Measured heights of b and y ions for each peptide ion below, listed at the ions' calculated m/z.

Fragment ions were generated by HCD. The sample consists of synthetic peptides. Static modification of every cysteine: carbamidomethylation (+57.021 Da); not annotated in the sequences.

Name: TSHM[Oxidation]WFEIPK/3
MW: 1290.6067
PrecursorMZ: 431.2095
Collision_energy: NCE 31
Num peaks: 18
147.113 41 y1
179.128 1 y3++
189.087 4 b2
244.166 100 y2
326.146 8 b3
330.134 5 b5++
357.250 11 y3
403.668 1 b6++
473.181 6 b4
483.741 3 y7++
486.292 21 y4
552.271 2 y8++
595.787 6 y9++
659.261 7 b5
806.329 4 b6
819.440 3 y6
935.372 2 b7
966.475 2 y7

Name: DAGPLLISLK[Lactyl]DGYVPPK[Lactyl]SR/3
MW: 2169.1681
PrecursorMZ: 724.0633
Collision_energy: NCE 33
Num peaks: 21
175.119 14 y1
187.071 8 b2
244.093 6 b3
280.164 4 y4++
328.690 24 y5++
341.146 3 b4
454.230 6 b5
559.320 16 y4
567.314 8 b6
645.838 2 y10++
656.373 100 y5
702.380 11 y11++
745.896 6 y12++
755.441 9 y6
802.438 8 y13++
858.980 5 y14++
915.522 3 y15++
918.504 3 y7
964.049 2 y16++
975.526 11 y8
1090.553 14 y9

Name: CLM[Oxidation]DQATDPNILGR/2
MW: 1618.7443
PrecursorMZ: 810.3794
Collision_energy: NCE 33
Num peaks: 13
175.119 8 y1
232.140 14 y2
345.224 18 y3
458.309 3 y4
572.352 2 y5
669.404 100 y6
784.431 12 y7
885.479 25 y8
956.516 29 y9
1084.575 12 y10
1199.601 22 y11
1346.637 6 y12
1445.640 2 b13

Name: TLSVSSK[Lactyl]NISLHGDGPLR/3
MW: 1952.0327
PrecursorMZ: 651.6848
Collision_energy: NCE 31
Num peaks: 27
175.119 72 y1
215.139 100 b2
302.171 55 b3
376.196 20 y7++
385.256 23 y3
388.213 12 b7++
442.277 74 y4
476.254 8 y9++
532.796 10 y10++
557.304 5 y5
589.817 35 y11++
614.326 33 y6
689.875 17 y12++
733.392 59 y13++
751.385 49 y7
756.389 4 b14++
776.908 65 y14++
826.442 30 y15++
833.426 22 b16++
864.469 4 y8
869.958 92 y16++
951.501 79 y9
1002.547 8 b9
1064.585 12 y10
1178.628 16 y11
1465.776 15 y13
1552.808 2 y14

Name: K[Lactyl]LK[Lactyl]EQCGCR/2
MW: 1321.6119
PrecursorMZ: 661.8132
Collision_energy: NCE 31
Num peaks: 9
175.119 100 y1
314.207 90 b2
386.216 8 b5++
392.171 8 y3
494.742 1 b7++
514.324 78 b3
771.425 9 b5
988.477 3 b7
1009.419 1 y7

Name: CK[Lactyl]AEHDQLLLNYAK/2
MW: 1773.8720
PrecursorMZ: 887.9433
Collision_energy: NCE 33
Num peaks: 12
147.113 87 y1
218.150 100 y2
381.213 75 y3
495.256 82 y4
607.830 6 y10++
608.340 72 y5
721.424 32 y6
834.508 9 y7
962.567 12 y8
1077.594 20 y9
1214.653 26 y10
1414.733 11 y12